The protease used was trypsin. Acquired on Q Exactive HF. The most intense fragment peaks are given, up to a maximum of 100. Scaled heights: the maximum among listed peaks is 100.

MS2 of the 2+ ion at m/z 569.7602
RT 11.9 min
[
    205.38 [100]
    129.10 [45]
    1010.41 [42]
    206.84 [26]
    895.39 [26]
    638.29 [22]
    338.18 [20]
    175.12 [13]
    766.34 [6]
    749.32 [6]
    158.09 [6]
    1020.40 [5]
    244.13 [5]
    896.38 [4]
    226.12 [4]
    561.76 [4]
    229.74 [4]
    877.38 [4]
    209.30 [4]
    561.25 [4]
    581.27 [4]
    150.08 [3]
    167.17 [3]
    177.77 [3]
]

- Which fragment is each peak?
  175.12  y1
338.18  y2
581.27  y4
638.29  y5
766.34  y6
895.39  y7
1010.41  y8
244.13  b2
158.09  y1-17
749.32  y6-17
877.38  y7-18
226.12  b2-18
561.25  prec-17(2+)

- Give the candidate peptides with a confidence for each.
  KDEQGNEYR
ID confidence: 0.99

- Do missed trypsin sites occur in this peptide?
  1 in total, after K1.

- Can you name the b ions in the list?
  b2.

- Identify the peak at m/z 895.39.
  m/z 895.39 is assigned as y7, that is, the last 7 residues (EQGNEYR), charge 1+.

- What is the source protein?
  DNA-directed RNA polymerase subunit Rpo1N (rpoA1, A0A5C0XPL7), residues 170 to 178 (other genes whose proteins hold it: 1).